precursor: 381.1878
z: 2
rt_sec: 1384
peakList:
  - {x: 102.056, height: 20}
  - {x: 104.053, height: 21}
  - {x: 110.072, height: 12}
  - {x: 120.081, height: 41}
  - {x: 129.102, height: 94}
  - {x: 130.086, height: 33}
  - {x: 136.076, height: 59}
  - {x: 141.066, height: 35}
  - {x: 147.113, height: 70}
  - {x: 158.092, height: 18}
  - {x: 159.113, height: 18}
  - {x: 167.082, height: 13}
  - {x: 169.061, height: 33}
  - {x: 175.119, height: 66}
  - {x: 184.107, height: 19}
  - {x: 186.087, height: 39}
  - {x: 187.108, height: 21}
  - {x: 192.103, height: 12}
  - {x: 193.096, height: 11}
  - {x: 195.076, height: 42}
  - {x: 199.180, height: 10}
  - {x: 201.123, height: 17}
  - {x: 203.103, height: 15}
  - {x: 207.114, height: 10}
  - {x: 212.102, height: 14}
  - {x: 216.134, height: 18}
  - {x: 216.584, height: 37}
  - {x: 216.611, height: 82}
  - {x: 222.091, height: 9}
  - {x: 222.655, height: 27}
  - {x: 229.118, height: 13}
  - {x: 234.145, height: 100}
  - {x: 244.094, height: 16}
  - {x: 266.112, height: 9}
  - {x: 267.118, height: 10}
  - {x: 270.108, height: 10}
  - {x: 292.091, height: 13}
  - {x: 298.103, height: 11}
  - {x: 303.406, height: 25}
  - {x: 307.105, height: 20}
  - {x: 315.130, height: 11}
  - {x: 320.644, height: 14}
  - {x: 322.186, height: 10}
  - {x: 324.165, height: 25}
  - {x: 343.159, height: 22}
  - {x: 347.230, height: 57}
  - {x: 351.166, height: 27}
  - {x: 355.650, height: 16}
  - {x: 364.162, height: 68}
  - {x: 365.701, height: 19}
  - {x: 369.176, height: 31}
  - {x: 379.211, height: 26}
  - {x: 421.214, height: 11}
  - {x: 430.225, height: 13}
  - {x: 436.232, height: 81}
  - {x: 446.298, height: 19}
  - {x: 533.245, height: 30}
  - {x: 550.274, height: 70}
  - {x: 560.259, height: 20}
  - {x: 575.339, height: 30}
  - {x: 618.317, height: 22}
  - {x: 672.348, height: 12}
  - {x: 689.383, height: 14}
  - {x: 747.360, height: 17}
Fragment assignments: 175.119 y(1) | 322.186 y(2) | 379.211 y(3) | 436.232 y(4) | 550.274 y(5) | 324.165 y(6)++ | 212.102 b(2) | 158.092 y(1)-NH3 | 533.245 y(5)-NH3 | 195.076 b(2)-NH3 | 184.107 a(2) | 120.081 immonium F
What it could be:
  NPNGGFR (prob. 99%)
PTMs: none; Elemental formula: C32H48N12O10; Intensity explained: 24%; Bonds covered: 6 of 6; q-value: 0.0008; Source protein: Plasma membrane calcium-transporting ATPase 4 (ATP2B4, P23634); Position in protein: 581-587; Organism: Homo sapiens; Measured neutral mass: 760.361 Da; Order taken from the database: none

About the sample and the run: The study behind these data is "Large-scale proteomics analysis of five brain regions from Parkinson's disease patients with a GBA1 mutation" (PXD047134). The sample was prepared from Homo sapiens. Experimental condition: material: brain tissue; clinical group: idiopathic Parkinson's disease. Digested with trypsin. Mass spectrometer Q Exactive HF, fragmentation HCD.